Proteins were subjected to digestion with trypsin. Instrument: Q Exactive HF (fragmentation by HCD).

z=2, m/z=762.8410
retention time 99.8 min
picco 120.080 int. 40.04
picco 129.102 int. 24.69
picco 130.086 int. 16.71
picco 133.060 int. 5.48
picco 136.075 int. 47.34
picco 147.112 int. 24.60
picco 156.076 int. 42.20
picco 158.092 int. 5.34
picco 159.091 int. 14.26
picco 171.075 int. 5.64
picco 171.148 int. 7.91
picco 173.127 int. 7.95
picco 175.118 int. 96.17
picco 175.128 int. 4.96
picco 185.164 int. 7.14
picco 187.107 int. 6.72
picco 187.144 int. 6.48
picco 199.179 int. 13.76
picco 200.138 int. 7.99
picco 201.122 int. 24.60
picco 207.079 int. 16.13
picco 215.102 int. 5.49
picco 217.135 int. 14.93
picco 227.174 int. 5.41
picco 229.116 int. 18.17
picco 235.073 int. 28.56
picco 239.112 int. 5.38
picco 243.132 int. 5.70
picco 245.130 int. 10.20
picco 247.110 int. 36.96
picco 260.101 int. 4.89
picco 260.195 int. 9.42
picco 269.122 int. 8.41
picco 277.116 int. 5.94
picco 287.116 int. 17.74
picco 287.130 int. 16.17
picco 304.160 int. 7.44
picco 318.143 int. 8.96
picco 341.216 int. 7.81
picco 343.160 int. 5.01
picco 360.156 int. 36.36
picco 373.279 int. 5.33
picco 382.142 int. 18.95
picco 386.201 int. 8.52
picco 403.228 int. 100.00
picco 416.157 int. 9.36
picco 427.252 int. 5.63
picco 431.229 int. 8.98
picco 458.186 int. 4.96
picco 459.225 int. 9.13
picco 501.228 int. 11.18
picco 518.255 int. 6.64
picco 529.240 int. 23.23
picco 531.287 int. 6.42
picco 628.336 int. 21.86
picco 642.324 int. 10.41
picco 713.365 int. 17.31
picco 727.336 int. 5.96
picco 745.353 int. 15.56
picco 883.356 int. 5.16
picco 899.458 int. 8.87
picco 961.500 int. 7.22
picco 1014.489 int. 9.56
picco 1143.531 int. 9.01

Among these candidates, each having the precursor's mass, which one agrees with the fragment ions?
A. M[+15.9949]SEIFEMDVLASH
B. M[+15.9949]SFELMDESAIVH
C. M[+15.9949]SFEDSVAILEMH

C. For the b and y ions, the match counts are 2 for A, 5 for B and 12 for C.

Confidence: 0.99
Peaks accounted for: 156.076: y1, 120.080: imm F, 235.073: b2, 529.240: y4, 382.142: b3, 287.116: y2, 713.365: y6, 207.079: a2, 642.324: y5, 1014.489: y9, 416.157: y3, 1143.531: y10, 318.143: b3-CH4SO, 899.458: y8, 171.075: b2-CH4SO, 427.252: internal-AILE, 883.356: b8